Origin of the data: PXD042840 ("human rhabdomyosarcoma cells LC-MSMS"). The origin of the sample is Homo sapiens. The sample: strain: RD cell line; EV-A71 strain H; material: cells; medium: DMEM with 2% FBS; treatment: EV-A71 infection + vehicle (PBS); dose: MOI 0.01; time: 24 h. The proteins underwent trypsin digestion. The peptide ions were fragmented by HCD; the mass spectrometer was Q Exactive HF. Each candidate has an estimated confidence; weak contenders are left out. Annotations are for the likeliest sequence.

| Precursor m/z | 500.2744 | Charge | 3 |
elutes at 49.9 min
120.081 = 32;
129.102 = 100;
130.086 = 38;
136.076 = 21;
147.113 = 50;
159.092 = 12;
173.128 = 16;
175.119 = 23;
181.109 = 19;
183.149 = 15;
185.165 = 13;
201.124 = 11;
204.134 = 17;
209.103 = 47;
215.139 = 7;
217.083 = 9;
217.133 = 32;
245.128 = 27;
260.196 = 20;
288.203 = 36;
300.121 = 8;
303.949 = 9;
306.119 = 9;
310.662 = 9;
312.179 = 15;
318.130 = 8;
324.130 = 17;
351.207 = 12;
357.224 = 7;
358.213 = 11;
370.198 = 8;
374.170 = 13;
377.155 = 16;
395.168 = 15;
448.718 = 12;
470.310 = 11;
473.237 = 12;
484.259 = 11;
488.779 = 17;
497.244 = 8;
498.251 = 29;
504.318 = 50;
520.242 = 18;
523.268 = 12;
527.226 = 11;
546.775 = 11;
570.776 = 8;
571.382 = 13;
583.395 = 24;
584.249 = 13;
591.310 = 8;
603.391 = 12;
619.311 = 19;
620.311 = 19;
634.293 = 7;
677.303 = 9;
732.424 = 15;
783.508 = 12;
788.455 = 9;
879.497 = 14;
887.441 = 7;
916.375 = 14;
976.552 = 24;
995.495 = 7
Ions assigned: 147.113: y1 +K | 260.196: y2 +L | 204.134: y3^2 +F | 504.318: y4 +P | 603.391: y5 +V | 732.424: y6 +E | 879.497: y7 +F | 976.552: y8 +P | 488.779: y8^2 | 209.103: b2 +HA | 324.130: b3 +N[+0.9840] | 395.168: b4 +A | 523.268: b5 +K | 620.311: b6 +P | 310.662: b6^2 | 448.718: b8^2 +FE | 995.495: b9 +V | 498.251: b9^2 | 546.775: b10^2 +P | 129.102: y1-H2O | 130.086: y1-NH3 | 306.119: b3-H2O | 377.155: b4-H2O | 181.109: a2 | 217.133: int(PF-CO) | 245.128: int(PF) | 358.213: int(PFL) | 374.170: int(PFE) | 473.237: int(PFEV) | 120.081: immonium F
Matches:
1. HAN[+0.9840]AKPFEVPFLK, 99%
Modified residues: deamidation on N3
Chemical formula: C72H107N17O18
Theoretical neutral mass: 1497.7980 Da
Mass error: +2.2 ppm
Explained intensity: 62%
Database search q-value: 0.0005
Protein match: ADP-sugar pyrophosphatase (NUDT5, Q9UKK9)
Residues: 206-218
Species: Homo sapiens
Precursor neutral mass: 1497.801 Da
Order not fixed by the main ion series: H1-A2